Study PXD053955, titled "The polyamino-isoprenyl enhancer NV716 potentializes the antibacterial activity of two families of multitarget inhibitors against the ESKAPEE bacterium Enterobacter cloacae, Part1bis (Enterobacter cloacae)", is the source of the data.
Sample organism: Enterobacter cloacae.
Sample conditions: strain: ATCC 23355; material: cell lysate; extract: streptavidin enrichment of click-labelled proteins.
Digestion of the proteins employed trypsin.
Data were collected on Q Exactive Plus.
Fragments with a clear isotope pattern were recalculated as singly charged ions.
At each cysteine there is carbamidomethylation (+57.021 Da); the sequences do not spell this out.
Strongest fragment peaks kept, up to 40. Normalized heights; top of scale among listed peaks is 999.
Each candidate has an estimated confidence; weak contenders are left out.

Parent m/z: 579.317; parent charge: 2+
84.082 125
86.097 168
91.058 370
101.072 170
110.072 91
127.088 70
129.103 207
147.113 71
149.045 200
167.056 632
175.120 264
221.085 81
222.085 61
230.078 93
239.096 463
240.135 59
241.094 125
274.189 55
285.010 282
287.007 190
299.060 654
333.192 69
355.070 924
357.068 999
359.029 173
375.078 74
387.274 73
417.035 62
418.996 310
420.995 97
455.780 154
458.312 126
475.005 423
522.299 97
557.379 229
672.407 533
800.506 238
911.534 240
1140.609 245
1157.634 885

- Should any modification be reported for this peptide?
  Negative.

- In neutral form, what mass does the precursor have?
  1156.619 Da, from (m/z − 1.00728) × 2.

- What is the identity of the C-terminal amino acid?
  R, arginine.

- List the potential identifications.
  NDQKDVAIVR, 99%

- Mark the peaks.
  K-NH3 immonium at 84.082, L/I immonium at 86.097, Q immonium at 101.072, y1 at 175.120, b2 at 230.078, y2 at 274.189, y3 at 387.274, y8-H2O(2+) at 455.780, y4 at 458.312, y9(2+) at 522.299, y5 at 557.379, y6 at 672.407, y7 at 800.506, y8-NH3 at 911.534, parent at 1157.634